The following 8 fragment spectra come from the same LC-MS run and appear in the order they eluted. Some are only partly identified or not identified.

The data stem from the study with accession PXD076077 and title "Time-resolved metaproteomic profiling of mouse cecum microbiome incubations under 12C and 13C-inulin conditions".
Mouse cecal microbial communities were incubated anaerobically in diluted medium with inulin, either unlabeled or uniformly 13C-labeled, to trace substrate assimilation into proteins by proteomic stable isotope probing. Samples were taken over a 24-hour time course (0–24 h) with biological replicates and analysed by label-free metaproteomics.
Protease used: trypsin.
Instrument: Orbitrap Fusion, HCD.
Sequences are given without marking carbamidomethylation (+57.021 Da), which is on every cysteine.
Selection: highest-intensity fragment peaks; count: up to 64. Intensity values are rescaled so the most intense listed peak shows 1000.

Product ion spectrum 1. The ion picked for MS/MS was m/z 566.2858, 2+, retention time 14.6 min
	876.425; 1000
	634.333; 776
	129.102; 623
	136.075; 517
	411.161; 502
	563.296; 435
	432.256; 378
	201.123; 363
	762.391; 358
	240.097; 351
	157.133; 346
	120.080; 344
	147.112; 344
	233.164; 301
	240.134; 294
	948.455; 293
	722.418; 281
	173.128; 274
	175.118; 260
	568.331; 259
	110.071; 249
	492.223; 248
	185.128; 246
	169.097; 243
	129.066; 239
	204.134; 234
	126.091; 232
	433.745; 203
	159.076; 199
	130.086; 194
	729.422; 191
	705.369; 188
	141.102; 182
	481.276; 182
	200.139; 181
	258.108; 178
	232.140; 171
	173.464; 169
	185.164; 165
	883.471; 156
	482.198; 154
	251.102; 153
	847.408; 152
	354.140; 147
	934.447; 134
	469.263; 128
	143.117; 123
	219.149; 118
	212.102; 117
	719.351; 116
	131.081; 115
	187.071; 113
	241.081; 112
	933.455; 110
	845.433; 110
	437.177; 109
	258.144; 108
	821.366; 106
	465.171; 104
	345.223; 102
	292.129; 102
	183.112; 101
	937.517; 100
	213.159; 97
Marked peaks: 147.112 = y1 | 204.134 = y2 | 845.433 = y8 | 159.076 = b2 | 129.102 = y1-H2O | 130.086 = y1-NH3 | 131.081 = a2
Interpretation: SAGAEAIDVNGK
Conf.: 50%
Precursor neutral mass: 1130.557 Da
Another precursor seems to contribute: EQNGAAMSLGR, charge 2, m/z 567.27; its peaks: 175.118 = y1 | 232.140 = y2 | 258.108 = b2 | 345.223 = y3 | 432.256 = y4 | 563.296 = y5 | 634.333 = y6 | 705.369 = y7 | 762.391 = y8

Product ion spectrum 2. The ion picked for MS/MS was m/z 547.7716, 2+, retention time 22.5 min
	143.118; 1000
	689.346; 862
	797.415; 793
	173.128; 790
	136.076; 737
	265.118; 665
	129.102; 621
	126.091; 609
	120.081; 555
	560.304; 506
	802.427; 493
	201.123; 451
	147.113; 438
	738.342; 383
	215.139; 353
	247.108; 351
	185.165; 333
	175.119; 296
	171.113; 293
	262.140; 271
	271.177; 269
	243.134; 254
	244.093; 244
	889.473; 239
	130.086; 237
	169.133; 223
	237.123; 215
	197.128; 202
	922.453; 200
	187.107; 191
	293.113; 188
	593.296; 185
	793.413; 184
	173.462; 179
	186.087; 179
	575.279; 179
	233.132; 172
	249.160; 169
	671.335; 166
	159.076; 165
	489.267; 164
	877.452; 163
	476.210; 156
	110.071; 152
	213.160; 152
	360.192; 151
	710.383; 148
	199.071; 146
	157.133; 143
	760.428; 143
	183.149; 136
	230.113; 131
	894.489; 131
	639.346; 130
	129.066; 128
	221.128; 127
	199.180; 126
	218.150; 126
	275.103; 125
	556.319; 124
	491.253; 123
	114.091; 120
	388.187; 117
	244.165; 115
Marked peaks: 147.113 = y1 | 560.304 = y6 | 689.346 = y7 | 802.427 = y8 | 293.113 = b2 | 129.102 = y1-H2O | 130.086 = y1-NH3 | 187.107 = y2-NH3 | 671.335 = y7-H2O | 275.103 = b2-H2O | 388.187 = b3-H2O | 265.118 = a2 | 136.076 = immonium Y
Interpretation: EYIEDALGGK
Conf.: 80%
Lower-ranked matches: EYLVEQADK, 5%
The evidence is split between these peptides.
Precursor neutral mass: 1093.529 Da

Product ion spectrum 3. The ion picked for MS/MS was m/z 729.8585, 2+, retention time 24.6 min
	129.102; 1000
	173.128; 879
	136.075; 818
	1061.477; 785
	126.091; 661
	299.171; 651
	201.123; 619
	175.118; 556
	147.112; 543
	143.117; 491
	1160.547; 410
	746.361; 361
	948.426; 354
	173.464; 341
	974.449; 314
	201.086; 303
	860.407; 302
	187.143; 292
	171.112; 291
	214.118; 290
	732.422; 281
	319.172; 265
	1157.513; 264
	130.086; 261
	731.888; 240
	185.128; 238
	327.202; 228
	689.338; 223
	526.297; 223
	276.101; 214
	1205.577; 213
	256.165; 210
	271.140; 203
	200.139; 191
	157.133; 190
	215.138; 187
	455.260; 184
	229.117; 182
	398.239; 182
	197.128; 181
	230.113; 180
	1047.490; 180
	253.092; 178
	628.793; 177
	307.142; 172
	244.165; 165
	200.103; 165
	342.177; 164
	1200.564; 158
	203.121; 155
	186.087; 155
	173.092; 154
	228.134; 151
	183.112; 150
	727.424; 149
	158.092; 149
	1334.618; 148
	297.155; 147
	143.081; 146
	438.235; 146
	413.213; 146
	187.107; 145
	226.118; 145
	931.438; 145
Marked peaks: 175.118 = y1 | 319.172 = y3 | 689.338 = y6 | 746.361 = y7 | 860.407 = y8 | 974.449 = y9 | 1061.477 = y10 | 1160.547 = y11 | 171.112 = b2 | 299.171 = b3 | 398.239 = b4 | 158.092 = y1-NH3 | 143.117 = a2
Interpretation: GIQVSNNGPCLGSR
Conf.: 99%
Theoretical neutral mass: 1457.7045 Da; Error: -1.4 ppm; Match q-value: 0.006; Precursor neutral mass: 1457.702 Da

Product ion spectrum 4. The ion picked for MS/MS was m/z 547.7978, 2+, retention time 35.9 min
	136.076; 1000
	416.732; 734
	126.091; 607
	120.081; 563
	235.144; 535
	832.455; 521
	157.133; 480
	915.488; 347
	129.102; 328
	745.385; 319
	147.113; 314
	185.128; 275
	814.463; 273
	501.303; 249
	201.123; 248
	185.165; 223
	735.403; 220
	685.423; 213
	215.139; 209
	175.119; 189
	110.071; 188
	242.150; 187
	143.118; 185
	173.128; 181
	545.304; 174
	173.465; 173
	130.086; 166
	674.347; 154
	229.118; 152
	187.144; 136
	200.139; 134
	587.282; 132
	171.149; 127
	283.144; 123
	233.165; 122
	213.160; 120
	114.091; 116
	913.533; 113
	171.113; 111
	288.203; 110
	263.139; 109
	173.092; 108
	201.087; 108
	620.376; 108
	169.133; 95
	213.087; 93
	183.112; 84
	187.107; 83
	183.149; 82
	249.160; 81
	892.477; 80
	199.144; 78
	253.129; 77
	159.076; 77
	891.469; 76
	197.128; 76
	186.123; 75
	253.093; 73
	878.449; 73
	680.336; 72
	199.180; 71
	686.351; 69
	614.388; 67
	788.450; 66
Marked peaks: 147.113 = y1 | 891.469 = b8 | 129.102 = y1-H2O | 130.086 = y1-NH3 | 186.123 = y2-H2O | 187.107 = y2-NH3 | 199.180 = a2 | 120.081 = immonium F | 892.477 = b8 isotope
Interpretation: LIGEMSFLGK
Conf.: 40%
Lower-ranked matches: VAHLEEQLR, 5%
The evidence is split between these peptides.
Precursor neutral mass: 1093.581 Da

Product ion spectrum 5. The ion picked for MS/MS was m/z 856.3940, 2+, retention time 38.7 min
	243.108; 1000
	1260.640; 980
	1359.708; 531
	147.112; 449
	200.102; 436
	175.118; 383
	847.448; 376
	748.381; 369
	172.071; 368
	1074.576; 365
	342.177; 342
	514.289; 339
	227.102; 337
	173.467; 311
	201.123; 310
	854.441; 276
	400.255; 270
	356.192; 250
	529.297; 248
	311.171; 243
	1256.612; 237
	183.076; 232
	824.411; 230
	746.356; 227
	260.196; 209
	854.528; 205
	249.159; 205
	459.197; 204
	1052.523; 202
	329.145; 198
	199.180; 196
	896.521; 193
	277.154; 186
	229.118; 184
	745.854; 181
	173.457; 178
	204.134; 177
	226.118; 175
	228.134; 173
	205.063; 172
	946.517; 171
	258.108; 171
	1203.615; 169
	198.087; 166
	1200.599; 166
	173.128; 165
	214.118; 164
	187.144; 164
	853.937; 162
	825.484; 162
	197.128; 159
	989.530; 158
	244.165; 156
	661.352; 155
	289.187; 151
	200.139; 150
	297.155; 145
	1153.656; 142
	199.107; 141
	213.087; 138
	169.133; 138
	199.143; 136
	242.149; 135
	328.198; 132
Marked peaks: none
Interpretation: none found
Precursor neutral mass: 1710.773 Da

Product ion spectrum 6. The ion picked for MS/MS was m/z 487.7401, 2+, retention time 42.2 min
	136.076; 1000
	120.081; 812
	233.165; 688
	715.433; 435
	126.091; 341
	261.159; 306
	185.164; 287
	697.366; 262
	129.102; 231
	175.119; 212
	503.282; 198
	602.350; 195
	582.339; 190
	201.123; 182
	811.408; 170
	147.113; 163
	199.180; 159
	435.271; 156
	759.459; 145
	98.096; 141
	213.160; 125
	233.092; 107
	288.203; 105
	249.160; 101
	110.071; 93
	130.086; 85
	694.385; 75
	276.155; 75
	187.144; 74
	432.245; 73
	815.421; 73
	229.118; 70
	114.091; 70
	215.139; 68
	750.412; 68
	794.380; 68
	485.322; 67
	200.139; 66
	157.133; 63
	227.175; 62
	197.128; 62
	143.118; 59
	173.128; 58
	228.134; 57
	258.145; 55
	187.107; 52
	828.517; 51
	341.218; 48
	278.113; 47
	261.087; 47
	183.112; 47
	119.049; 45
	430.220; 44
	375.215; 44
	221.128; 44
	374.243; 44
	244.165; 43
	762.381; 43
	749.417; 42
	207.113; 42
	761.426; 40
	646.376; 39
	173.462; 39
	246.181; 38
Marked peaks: 175.119 = y1 | 288.203 = y2 | 435.271 = y3 | 582.339 = y4 | 697.366 = y5 | 811.408 = y6 | 278.113 = b2 | 794.380 = y6-NH3 | 261.087 = b2-NH3 | 120.081 = immonium F | 136.076 = immonium Y
Interpretation: YNDFFIR
Conf.: 98%
Theoretical neutral mass: 973.4658 Da; Error: -0.1 ppm; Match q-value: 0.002; Precursor neutral mass: 973.466 Da

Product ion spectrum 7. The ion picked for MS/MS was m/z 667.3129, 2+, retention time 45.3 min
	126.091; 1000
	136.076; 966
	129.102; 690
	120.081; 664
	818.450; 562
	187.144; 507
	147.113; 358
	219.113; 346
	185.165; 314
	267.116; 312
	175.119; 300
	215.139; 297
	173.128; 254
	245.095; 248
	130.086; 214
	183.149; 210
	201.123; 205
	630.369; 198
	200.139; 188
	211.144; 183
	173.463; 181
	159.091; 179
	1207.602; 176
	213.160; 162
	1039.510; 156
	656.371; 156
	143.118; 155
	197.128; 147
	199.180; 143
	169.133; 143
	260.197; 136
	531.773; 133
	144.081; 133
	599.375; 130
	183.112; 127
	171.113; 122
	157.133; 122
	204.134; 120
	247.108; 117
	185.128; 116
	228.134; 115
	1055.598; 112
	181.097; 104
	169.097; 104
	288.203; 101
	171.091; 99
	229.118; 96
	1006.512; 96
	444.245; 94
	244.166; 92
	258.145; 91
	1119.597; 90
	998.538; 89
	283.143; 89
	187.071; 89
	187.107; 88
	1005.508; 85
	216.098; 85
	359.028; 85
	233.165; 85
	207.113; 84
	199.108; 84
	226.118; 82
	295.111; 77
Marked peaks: 147.113 = y1 | 260.197 = y2 | 1039.510 = y9 | 295.111 = b2 | 129.102 = y1-H2O | 130.086 = y1-NH3 | 267.116 = a2 | 136.076 = immonium Y
Interpretation: YMEMAEGYVIK
Conf.: 55%
Precursor neutral mass: 1332.611 Da

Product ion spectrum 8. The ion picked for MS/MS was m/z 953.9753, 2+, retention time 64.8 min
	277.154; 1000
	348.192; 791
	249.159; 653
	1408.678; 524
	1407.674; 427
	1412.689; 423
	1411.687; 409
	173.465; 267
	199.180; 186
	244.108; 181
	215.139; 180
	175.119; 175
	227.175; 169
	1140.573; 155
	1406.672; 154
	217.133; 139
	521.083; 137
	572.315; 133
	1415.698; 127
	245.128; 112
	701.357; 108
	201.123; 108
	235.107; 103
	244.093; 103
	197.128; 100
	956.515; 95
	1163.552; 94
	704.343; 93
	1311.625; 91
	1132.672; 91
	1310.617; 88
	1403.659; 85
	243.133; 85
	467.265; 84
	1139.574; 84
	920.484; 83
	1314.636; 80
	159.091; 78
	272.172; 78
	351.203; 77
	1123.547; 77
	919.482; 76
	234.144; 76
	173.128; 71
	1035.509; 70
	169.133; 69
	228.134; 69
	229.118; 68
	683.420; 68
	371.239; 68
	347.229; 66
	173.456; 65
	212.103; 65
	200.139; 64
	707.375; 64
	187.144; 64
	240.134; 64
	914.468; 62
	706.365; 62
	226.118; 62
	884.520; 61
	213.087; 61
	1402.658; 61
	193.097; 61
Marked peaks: none
Interpretation: unassigned
Precursor neutral mass: 1905.936 Da